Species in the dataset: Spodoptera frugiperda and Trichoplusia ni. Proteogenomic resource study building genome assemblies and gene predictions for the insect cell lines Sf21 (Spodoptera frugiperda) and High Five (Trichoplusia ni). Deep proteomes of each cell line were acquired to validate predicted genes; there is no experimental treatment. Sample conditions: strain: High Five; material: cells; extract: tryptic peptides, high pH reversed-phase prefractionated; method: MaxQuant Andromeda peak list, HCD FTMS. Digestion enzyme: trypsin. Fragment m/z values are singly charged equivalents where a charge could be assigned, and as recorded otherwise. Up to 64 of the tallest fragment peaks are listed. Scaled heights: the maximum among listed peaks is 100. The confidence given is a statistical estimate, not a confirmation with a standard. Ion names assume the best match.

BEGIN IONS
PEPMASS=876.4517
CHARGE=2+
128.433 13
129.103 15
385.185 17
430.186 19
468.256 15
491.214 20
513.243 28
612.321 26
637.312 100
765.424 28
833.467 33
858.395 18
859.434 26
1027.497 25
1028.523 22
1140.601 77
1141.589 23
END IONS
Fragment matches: 637.312 = y(5); 765.424 = y(6) +K; 1027.497 = y(8) +FD; 1140.601 = y(9) +L; 385.185 = b(3) +(+43.01)-LNN; 513.243 = b(4) +Q; 612.321 = b(5) +V; 129.103 = a(1); 491.214 = int PTYE
Proposed peptide: (+43.01)-LNNQVLFDKPTYEK (confidence 40%)
Measured neutral mass: 1750.889 Da